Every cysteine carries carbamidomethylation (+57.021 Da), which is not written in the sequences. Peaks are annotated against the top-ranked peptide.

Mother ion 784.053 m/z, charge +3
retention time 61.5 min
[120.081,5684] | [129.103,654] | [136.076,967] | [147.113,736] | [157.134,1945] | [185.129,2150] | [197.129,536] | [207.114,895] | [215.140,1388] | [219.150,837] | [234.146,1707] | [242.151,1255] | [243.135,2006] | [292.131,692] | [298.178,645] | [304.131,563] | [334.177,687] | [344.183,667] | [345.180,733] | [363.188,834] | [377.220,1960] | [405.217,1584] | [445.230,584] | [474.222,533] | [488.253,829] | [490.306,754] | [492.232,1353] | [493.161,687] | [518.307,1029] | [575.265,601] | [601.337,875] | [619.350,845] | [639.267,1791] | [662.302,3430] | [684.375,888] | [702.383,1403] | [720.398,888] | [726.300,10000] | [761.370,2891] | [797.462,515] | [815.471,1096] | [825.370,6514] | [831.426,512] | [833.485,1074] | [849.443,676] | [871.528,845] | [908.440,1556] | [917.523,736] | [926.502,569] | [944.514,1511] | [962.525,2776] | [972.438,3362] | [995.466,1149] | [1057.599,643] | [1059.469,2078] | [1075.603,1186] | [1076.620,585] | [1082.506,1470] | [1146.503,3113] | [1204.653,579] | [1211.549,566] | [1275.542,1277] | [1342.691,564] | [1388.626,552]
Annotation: 147.113 (y1); 234.146 (y2); 363.188 (y3); 492.232 (y4); 639.267 (y5); 726.300 (y6); 825.370 (y7); 972.438 (y8); 1059.469 (y9); 1146.503 (y10); 1275.542 (y11); 1388.626 (y12); 185.129 (b2); 242.151 (b3); 405.217 (b4); 619.350 (b6); 720.398 (b7); 833.485 (b8); 962.525 (b9); 1075.603 (b10); 1204.653 (b11); 129.103 (y1-H2O); 345.180 (y3-H2O); 474.222 (y4-H2O); 662.302 (y6-CH4SO); 761.370 (y7-CH4SO); 908.440 (y8-CH4SO); 995.466 (y9-CH4SO); 1082.506 (y10-CH4SO); 1211.549 (y11-CH4SO); 601.337 (b6-H2O); 702.383 (b7-H2O); 815.471 (b8-H2O); 944.514 (b9-H2O); 1057.599 (b10-H2O); 157.134 (a2); 377.220 (a4); 197.129 (int. LT-H2O); 215.140 (int. LT); 243.135 (int. LE); 292.131 (int. AGY); 334.177 (int. GYL); 344.183 (int. TLE); 445.230 (int. TTLE); 493.161 (int. SM[Oxidation]EE); 120.081 (immonium F); 136.076 (immonium Y)
ID: LAGYLTTLELESSFVSM[Oxidation]EESK [0.99]
Matched intensity: 87%; Backbone bonds with an ion: 18 of 20; Order not fixed by the main ion series: L1-A2, L5-T6

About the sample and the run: Sample from Homo sapiens. Enzymatic digestion was performed using trypsin. Note that fragmentation was by HCD.